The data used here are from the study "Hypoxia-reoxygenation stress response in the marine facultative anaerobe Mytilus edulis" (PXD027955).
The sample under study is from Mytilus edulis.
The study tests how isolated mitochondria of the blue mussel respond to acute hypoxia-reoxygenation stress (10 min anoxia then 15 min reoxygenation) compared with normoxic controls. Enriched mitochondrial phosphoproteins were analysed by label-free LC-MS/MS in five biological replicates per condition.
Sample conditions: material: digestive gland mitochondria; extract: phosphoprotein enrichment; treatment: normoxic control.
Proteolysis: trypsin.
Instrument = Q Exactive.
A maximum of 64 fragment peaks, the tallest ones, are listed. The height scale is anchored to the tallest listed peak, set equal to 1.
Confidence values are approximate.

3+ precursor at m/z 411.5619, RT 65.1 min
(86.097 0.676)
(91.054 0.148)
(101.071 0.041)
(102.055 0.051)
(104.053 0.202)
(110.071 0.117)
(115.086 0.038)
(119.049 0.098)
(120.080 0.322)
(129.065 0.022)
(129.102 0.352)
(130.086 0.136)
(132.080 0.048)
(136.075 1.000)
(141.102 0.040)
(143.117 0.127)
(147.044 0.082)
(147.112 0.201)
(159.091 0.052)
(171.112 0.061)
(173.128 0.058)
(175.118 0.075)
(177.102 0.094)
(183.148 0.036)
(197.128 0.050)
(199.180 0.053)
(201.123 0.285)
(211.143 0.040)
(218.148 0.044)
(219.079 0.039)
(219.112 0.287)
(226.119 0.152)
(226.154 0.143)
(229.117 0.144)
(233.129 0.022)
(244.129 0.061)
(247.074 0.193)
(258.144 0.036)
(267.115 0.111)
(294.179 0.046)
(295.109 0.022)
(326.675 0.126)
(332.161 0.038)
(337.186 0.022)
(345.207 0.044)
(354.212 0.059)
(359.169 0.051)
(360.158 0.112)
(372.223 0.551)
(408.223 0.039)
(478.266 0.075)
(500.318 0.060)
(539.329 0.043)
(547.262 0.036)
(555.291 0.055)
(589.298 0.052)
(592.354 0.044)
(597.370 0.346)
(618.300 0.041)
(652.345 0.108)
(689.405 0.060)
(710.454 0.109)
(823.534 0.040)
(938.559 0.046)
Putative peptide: YMDILPKPQK (0.99)
PTMs: none
Calculated mass: 1231.6635 Da
Error: +0.3 ppm
Explained intensity: 64%
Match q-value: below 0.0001
Protein: AtuD (MEDL_7309, A0A8S3Q7W6)
Neutral mass: 1231.664 Da
What each peak is: 147.112 (y1) | 372.223 (y3) | 500.318 (y4) | 597.370 (y5) | 710.454 (y6) | 823.534 (y7) | 938.559 (y8) | 295.109 (b2) | 129.102 (y1-H2O) | 130.086 (y1-NH3) | 258.144 (y2-NH3) | 354.212 (y3-H2O) | 267.115 (a2) | 183.148 (int(LP-CO)) | 201.123 (int(DI-CO)) | 211.143 (int(LP)) | 219.079 (int(MD-CO)) | 226.119 (int(PQ)) | 226.154 (int(PK)) | 229.117 (int(DI)) | 247.074 (int(MD)) | 360.158 (int(MDI)) | 86.097 (imm(L/I)) | 101.071 (imm(Q)) | 104.053 (imm(M)) | 136.075 (imm(Y))